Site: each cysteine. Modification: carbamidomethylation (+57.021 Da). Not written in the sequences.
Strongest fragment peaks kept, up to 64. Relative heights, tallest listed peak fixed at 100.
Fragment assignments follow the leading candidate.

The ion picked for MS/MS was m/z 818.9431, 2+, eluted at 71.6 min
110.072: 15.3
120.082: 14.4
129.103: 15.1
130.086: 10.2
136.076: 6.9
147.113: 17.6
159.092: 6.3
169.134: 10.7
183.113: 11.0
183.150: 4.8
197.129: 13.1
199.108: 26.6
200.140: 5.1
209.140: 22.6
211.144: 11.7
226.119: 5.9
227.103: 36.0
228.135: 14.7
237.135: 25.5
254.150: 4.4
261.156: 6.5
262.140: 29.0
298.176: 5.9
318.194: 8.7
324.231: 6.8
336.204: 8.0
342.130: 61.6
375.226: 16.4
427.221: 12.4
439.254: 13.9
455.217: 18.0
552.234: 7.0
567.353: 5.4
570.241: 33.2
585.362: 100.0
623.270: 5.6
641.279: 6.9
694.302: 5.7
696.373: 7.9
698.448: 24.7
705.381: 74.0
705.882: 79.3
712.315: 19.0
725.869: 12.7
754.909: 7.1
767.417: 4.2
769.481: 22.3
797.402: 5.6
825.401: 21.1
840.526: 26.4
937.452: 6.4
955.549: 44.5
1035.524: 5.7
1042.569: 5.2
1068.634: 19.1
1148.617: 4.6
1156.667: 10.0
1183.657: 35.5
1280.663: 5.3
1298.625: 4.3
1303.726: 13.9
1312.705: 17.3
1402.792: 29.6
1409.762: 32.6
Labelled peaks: y1 147.113, y2 262.140, y3 375.226, y5 585.362, y6 698.448, y7 769.481, y8 840.526, y9 955.549, y10 1068.634, y11 1183.657, y12 1312.705, y13 1409.762, y13^2 705.381, y14^2 754.909, b3 228.135, y1-H2O 129.103, y1-NH3 130.086, y5-H2O 567.353, y13-H2O^2 696.373, a3 200.140, int(VP-CO) 169.134, int(LP-CO) 183.150, int(VP) 197.129, int(PE-CO) 199.108, int(LP) 211.144, int(PE) 227.103, int(LPL) 324.231, int(PED) 342.130, int(PLID) 439.254, int(PEDL) 455.217, int(PEDLD) 570.241, int(PEDLDA) 641.279, y13^2 M+1 705.882
Best match: GAVPEDLDAALPLIDK
Confidence in the match: very strong
Alternatives: none
Elemental formula: C73H121N17O25 | Error: -0.2 ppm | Matched intensity: 73% | Bonds covered: 13 of 15 | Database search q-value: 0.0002 | From protein: TatD DNase domain containing 3-like isoform X1 (LOC571912, A0A8M2B4Y9) | Organism: Danio rerio | Precursor neutral mass: 1635.872 Da

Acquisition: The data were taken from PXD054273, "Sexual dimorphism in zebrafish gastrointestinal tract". Biological source: Danio rerio. The sample: material: gastrointestinal tract. The peptides result from digestion with trypsin. These are HCD spectra acquired on Q Exactive HF.